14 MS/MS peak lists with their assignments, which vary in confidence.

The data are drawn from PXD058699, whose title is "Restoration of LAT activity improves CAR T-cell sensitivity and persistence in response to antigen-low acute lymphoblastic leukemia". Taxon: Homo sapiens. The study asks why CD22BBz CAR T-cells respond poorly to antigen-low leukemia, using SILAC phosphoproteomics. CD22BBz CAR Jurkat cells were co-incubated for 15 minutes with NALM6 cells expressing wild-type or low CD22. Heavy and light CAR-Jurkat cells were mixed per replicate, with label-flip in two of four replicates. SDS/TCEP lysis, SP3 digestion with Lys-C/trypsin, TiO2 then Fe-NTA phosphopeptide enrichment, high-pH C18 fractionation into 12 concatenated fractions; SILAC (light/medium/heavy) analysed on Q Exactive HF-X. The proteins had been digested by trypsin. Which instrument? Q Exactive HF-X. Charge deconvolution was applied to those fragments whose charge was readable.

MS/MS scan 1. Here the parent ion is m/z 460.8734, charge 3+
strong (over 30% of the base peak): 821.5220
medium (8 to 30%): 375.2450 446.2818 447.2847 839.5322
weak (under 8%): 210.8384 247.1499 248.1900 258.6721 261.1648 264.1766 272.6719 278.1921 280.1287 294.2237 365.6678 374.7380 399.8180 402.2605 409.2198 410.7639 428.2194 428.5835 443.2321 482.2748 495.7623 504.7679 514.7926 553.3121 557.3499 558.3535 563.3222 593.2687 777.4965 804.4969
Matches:
  RLPDAHS[Phospho]DYAR	strong
Calculated mass: 1379.5983 Da
Error: +0.0 ppm
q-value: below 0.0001
Measured neutral mass: 1379.598 Da
Assignments: 365.6678 -> y6-H3PO4 2+; 409.2198 -> y3; 428.2194 -> precursor-H3PO4 3+; 482.2748 -> b4; 553.3121 -> b5; 593.2687 -> y5-H3PO4

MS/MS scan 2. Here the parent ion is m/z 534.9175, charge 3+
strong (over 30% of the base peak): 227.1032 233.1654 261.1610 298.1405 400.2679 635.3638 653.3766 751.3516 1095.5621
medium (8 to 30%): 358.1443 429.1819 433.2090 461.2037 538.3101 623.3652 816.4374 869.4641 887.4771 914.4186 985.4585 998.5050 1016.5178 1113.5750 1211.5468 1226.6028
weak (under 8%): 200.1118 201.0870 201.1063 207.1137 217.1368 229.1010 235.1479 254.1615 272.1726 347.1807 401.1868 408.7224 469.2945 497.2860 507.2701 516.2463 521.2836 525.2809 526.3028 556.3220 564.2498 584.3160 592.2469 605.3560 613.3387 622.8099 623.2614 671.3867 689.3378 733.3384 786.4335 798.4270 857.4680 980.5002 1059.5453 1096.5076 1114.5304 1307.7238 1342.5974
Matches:
  FLMPEAYPSS[Phospho]PRK	very strong
Calculated mass: 1601.7313 Da
Error: -0.4 ppm
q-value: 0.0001
Measured neutral mass: 1601.731 Da
Assignments: 201.0870 -> int(EA); 201.1063 -> int(MP-CO); 227.1032 -> int(PE); 229.1010 -> int(MP); 233.1654 -> a2; 235.1479 -> y4-H3PO4 2+; 254.1615 -> int(PR); 261.1610 -> b2; 298.1405 -> int(PEA); 358.1443 -> int(MPE); 400.2679 -> y3; 408.7224 -> y7-H3PO4 2+; 429.1819 -> int(MPEA); 461.2037 -> int(PEAY); 469.2945 -> y4-H3PO4; 556.3220 -> y5-H3PO4; 622.8099 -> y11-H3PO4 2+; 653.3766 -> y6-H3PO4; 689.3378 -> b6; 733.3384 -> y6-H2O; 751.3516 -> y6; 816.4374 -> y7-H3PO4; 887.4771 -> y8-H3PO4; 914.4186 -> y7; 985.4585 -> y8; 1016.5178 -> y9-H3PO4; 1113.5750 -> y10-H3PO4; 1211.5468 -> y10; 1342.5974 -> y11

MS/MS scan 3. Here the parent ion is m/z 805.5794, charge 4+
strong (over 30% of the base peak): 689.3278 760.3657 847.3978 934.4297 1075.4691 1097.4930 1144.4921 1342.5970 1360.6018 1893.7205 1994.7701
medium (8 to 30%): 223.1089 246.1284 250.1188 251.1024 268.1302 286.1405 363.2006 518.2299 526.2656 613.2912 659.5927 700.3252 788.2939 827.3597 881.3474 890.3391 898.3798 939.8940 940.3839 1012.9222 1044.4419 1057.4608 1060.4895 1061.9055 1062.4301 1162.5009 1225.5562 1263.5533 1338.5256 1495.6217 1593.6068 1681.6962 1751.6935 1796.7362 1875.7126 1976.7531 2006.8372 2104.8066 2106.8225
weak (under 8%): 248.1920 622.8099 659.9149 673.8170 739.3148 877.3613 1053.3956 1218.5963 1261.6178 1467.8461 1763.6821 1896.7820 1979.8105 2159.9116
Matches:
  SRS[Phospho]HSDNDRPNC[Carbamidomethyl]SWNTQYSSAYYTSR	weak
  S[Phospho]RSHSDNDRPNC[Carbamidomethyl]SWNTQYSSAYYTSR	very weak
  SRSHS[Phospho]DNDRPNC[Carbamidomethyl]SWNTQYSSAYYTSR	very weak
Measured neutral mass: 3218.288 Da
Assignments, assuming the first: 223.1089 -> int(YS-CO); 251.1024 -> int(YS); 363.2006 -> y3; 526.2656 -> y4; 689.3278 -> y5; 760.3657 -> y6; 788.2939 -> b13-H2O 2+; 847.3978 -> y7; 881.3474 -> b8-H3PO4; 890.3391 -> b14 2+; 898.3798 -> b15-H3PO4 2+; 934.4297 -> y8; 1012.9222 -> b17-H3PO4 2+; 1053.3956 -> b17-NH3 2+; 1061.9055 -> b17 2+; 1097.4930 -> y9; 1225.5562 -> y10; 1338.5256 -> b22-H2O 2+; 1495.6217 -> b13-H3PO4; 1593.6068 -> b13; 1681.6962 -> b14-H3PO4; 1875.7126 -> b15-H2O; 1893.7205 -> b15; 1896.7820 -> b16-H3PO4; 1976.7531 -> b16-H2O; 1994.7701 -> b16; 2104.8066 -> b17-H2O

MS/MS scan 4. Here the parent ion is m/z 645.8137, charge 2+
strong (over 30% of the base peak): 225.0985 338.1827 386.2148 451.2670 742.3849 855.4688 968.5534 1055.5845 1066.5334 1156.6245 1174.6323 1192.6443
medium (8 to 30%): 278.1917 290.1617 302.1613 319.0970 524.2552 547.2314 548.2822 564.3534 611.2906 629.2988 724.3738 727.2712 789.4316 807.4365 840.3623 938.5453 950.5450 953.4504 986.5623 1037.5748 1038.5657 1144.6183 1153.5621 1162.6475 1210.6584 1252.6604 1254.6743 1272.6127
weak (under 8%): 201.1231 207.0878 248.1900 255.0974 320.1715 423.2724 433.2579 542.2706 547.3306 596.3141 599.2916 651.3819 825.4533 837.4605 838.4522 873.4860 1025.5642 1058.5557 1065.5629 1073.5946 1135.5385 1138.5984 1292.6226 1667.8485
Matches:
  HSLLLSSS[Phospho]PNR	strong
  HSLLLSS[Phospho]SPNR	very weak
Calculated mass: 1289.6129 Da
Error: -0.1 ppm
Measured neutral mass: 1289.613 Da
Assignments, assuming the first: 201.1231 -> int(SL); 207.0878 -> b2-H2O; 225.0985 -> b2; 320.1715 -> b3-H2O; 338.1827 -> b3; 386.2148 -> y3; 423.2724 -> a4; 433.2579 -> b4-H2O; 451.2670 -> b4; 542.2706 -> y5-H3PO4; 564.3534 -> b5; 629.2988 -> y6-H3PO4; 651.3819 -> b6; 727.2712 -> y6; 742.3849 -> y7-H3PO4; 807.4365 -> b8-H3PO4; 840.3623 -> y7; 855.4688 -> y8-H3PO4; 953.4504 -> y8; 968.5534 -> y9-H3PO4; 1055.5845 -> y10-H3PO4; 1066.5334 -> y9; 1153.5621 -> y10

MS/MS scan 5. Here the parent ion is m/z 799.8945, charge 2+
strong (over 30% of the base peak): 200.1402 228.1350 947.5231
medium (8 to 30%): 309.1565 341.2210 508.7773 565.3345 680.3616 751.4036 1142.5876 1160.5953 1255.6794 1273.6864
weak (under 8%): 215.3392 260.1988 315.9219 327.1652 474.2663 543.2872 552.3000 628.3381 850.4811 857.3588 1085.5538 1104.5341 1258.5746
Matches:
  NIIGSS[Phospho]PVADFSAIK	strong
Calculated mass: 1597.7753 Da
Error: -0.5 ppm
Measured neutral mass: 1597.774 Da
Assignments: 200.1402 -> a2; 228.1350 -> b2; 260.1988 -> y2; 341.2210 -> b3; 474.2663 -> y9 2+; 508.7773 -> y10-H3PO4 2+; 552.3000 -> y11-H3PO4 2+; 565.3345 -> y5; 680.3616 -> y6; 751.4036 -> y7; 850.4811 -> y8; 947.5231 -> y9; 1160.5953 -> y12-H3PO4; 1258.5746 -> y12; 1273.6864 -> y13-H3PO4

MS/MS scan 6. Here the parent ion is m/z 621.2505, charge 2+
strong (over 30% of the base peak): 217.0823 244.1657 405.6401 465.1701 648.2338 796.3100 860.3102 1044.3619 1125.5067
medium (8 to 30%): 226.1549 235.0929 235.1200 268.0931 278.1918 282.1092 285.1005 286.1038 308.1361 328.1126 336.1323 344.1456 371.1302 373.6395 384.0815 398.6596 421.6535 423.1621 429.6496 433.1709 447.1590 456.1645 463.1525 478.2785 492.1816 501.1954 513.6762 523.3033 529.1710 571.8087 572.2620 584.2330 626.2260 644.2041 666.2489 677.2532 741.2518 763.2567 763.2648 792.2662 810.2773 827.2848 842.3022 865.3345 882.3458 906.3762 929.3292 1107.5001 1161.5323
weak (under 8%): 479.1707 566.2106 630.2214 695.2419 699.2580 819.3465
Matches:
  [Gln->pyro-Glu]-QSHSS[Phospho]SSPHPK	weak
  [Gln->pyro-Glu]-QSHSSSS[Phospho]PHPK	very weak
  [Gln->pyro-Glu]-QSHSSS[Phospho]SPHPK	very weak
Measured neutral mass: 1240.486 Da
Assignments, assuming the first: 226.1549 -> y2-H2O; 244.1657 -> y2; 308.1361 -> a3; 336.1323 -> b3; 423.1621 -> b4; 478.2785 -> y4; 492.1816 -> b5-H3PO4; 572.2620 -> precursor-H3PO4 2+; 666.2489 -> b7-H3PO4; 819.3465 -> y7; 906.3762 -> y8

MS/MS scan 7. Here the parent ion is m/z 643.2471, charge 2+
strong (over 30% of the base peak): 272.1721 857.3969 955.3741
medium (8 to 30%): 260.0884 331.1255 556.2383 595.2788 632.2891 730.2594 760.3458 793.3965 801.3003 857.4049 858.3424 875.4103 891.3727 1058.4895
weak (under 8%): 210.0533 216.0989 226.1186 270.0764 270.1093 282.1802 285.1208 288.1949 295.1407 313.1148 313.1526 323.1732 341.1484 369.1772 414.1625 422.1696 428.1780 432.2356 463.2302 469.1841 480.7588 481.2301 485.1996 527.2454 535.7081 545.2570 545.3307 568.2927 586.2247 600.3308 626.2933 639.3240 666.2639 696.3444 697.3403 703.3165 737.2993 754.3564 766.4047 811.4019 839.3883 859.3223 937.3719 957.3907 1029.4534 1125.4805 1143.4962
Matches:
  ASGDPGASGM[Oxidation]S[Phospho]PR	very strong
Calculated mass: 1284.4806 Da
Error: -0.7 ppm
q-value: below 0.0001
Measured neutral mass: 1284.480 Da
Assignments: 216.0989 -> b3; 226.1186 -> int(PGA); 260.0884 -> int(SGD); 270.1093 -> int(GDP); 272.1721 -> y2; 313.1148 -> b4-H2O; 313.1526 -> int(PGAS); 331.1255 -> b4; 341.1484 -> int(DPGA); 428.1780 -> b5; 469.1841 -> y9-H2O 2+; 485.1996 -> b6; 535.7081 -> y10 2+; 545.2570 -> y5-H3PO4; 556.2383 -> b7; 632.2891 -> y6-H3PO4; 666.2639 -> y6-CH4SO; 703.3165 -> y7-H3PO4; 730.2594 -> y6; 737.2993 -> y7-CH4SO; 760.3458 -> y8-H3PO4; 801.3003 -> y7; 857.3969 -> y9-H3PO4; 891.3727 -> y9-CH4SO; 937.3719 -> y9-H2O; 955.3741 -> y9; 1029.4534 -> y11-H3PO4

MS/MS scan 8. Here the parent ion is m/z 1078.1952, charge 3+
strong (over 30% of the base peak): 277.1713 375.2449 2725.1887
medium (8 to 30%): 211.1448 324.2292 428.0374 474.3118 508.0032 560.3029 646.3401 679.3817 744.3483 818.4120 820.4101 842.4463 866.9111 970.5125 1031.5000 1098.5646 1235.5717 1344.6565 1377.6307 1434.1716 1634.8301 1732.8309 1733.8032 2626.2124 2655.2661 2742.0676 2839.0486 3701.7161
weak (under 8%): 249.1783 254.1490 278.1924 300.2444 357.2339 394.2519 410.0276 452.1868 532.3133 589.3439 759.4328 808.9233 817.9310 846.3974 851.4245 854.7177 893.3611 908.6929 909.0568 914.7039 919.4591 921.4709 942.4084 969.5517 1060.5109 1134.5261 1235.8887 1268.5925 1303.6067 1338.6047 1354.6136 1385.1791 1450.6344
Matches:
  GVPIIFADELDDSKPPPSSS[Phospho]MPLILQEEK	weak
  GVPIIFADELDDSKPPPSS[Phospho]SMPLILQEEK	very weak
  GVPIIFADELDDSKPPPS[Phospho]SSMPLILQEEK	very weak
Measured neutral mass: 3231.564 Da
Assignments, assuming the first: 254.1490 -> b3; 646.3401 -> y5; 759.4328 -> y6; 817.9310 -> y15-H3PO4 2+; 866.9111 -> y15 2+; 969.5517 -> y8; 1303.6067 -> y23 2+; 1354.6136 -> y11; 1634.8301 -> y15-H3PO4; 1732.8309 -> y15; 2655.2661 -> y24-H3PO4

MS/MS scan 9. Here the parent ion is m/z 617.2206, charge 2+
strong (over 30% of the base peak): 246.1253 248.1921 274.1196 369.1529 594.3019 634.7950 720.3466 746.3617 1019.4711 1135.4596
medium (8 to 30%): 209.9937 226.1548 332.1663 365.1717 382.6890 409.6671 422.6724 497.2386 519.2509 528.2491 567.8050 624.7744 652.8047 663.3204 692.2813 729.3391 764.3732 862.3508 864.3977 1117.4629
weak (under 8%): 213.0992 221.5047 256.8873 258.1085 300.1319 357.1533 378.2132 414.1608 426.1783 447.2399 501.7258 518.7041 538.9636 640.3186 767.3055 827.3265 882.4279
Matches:
  SWTS[Phospho]PKS[Phospho]SGH	moderate
  SWT[Phospho]SPKS[Phospho]SGH	very weak
  SWTS[Phospho]PKSS[Phospho]GH	very weak
Measured neutral mass: 1232.427 Da
Assignments, assuming the first: 213.0992 -> y2; 246.1253 -> a2; 274.1196 -> b2; 300.1319 -> y3; 357.1533 -> b3-H2O; 369.1529 -> y4-H3PO4; 594.3019 -> y6-H3PO4; 692.2813 -> y6; 862.3508 -> y8-H3PO4

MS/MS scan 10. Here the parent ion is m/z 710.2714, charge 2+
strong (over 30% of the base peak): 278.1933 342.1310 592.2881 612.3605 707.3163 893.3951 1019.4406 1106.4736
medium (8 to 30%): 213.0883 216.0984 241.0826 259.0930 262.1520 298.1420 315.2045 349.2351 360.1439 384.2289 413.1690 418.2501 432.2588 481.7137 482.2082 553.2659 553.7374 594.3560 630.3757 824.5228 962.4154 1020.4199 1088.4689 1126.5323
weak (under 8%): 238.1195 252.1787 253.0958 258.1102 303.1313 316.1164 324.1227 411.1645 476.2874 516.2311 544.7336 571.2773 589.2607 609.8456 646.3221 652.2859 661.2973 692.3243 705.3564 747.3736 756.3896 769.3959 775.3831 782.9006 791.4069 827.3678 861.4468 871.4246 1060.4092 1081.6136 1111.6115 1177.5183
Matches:
  SGASGS[Phospho]WDC[Carbamidomethyl]GLSR	very strong
Calculated mass: 1418.5286 Da
Error: -0.2 ppm
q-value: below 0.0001
Measured neutral mass: 1418.528 Da
Assignments: 216.0984 -> b3; 262.1520 -> y2; 303.1313 -> b4; 432.2588 -> y4; 481.7137 -> y8-H3PO4 2+; 553.7374 -> y10-H3PO4 2+; 589.2607 -> y11-H3PO4 2+; 592.2881 -> y5; 707.3163 -> y6; 893.3951 -> y7; 962.4154 -> y8-H3PO4; 1019.4406 -> y9-H3PO4; 1106.4736 -> y10-H3PO4; 1177.5183 -> y11-H3PO4

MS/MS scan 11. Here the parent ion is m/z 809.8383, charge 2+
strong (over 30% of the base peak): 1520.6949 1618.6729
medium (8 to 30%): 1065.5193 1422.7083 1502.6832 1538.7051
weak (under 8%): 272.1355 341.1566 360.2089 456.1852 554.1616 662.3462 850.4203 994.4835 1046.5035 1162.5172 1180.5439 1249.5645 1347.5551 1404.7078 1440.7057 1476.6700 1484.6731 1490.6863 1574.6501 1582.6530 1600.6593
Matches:
  RDS[Phospho]DAGSSTPTTSTR	strong
Calculated mass: 1617.6632 Da
Error: -0.7 ppm
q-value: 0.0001
Measured neutral mass: 1617.662 Da
Assignments: 272.1355 -> b2; 341.1566 -> b3-H3PO4; 456.1852 -> b4-H3PO4; 554.1616 -> b4; 662.3462 -> y6; 850.4203 -> y8; 994.4835 -> y10; 1065.5193 -> y11; 1180.5439 -> y12; 1249.5645 -> y13-H3PO4; 1347.5551 -> y13; 1618.6729 -> precursor

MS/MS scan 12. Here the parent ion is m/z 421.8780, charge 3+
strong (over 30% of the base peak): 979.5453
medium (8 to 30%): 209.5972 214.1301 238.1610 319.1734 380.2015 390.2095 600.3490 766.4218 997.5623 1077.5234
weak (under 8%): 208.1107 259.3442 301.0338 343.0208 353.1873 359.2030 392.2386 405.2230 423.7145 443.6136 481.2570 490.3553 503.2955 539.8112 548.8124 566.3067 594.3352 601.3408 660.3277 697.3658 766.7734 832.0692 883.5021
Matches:
  SVGRPS[Phospho]PLASGR	very strong
Calculated mass: 1262.6132 Da
Error: -0.9 ppm
Measured neutral mass: 1262.612 Da
Assignments: 214.1301 -> y2-H2O; 319.1734 -> y3; 390.2095 -> y4; 503.2955 -> y5; 539.8112 -> y11-H3PO4 2+; 566.3067 -> b6-H3PO4; 600.3490 -> y6; 766.4218 -> y8-H3PO4; 979.5453 -> y10-H3PO4; 1077.5234 -> y10

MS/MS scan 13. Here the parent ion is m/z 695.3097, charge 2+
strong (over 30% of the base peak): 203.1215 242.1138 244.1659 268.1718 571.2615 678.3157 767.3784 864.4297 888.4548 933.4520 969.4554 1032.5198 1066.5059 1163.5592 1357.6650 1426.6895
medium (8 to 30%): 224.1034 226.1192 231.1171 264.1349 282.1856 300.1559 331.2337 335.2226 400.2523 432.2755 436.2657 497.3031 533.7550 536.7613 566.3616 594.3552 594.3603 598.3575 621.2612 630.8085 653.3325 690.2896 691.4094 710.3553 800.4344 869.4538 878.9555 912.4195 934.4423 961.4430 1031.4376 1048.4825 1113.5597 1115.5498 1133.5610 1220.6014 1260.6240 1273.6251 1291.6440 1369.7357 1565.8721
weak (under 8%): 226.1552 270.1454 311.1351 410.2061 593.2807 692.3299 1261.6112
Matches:
  ASTVS[Phospho]PGGYM[Oxidation]VPK	very strong
Calculated mass: 1388.6047 Da
Error: +0.1 ppm
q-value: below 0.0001
Measured neutral mass: 1388.605 Da
Assignments: 226.1552 -> y2-H2O; 242.1138 -> b3-H2O; 244.1659 -> y2; 653.3325 -> y5; 710.3553 -> y6; 767.3784 -> y7; 800.4344 -> y8-CH4SO; 864.4297 -> y8; 933.4520 -> y9-H3PO4; 1031.4376 -> y9; 1032.5198 -> y10-H3PO4; 1048.4825 -> b11-H3PO4; 1066.5059 -> y10-CH4SO; 1133.5610 -> y11-H3PO4; 1220.6014 -> y12-H3PO4

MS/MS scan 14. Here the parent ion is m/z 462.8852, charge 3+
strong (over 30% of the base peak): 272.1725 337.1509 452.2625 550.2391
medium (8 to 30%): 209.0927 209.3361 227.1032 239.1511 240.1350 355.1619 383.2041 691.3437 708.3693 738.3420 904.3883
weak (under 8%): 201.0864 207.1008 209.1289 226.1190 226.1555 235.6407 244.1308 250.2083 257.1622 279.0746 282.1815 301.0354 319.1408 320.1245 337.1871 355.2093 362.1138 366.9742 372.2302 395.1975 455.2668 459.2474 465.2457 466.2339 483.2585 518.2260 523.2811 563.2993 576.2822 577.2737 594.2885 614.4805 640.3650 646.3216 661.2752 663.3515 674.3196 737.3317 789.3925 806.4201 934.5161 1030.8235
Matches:
  EPQKPEQPT[Phospho]PR	very strong
Calculated mass: 1385.6340 Da
Error: -0.2 ppm
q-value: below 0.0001
Measured neutral mass: 1385.634 Da
Assignments: 209.0927 -> b2-H2O; 226.1190 -> int(PQ); 226.1555 -> int(KP); 227.1032 -> b2; 257.1622 -> int(QK); 272.1725 -> y2; 279.0746 -> int(PT[Phospho]); 337.1509 -> b3-H2O; 355.1619 -> b3; 355.2093 -> y3-H3PO4; 452.2625 -> y4-H3PO4; 465.2457 -> b4-H2O; 466.2339 -> b4-NH3; 483.2585 -> b4; 550.2391 -> y4; 661.2752 -> y5-NH3; 691.3437 -> b6-H2O; 708.3693 -> int(PQKPEQ); 806.4201 -> y7-H3PO4; 904.3883 -> y7; 934.5161 -> y8-H3PO4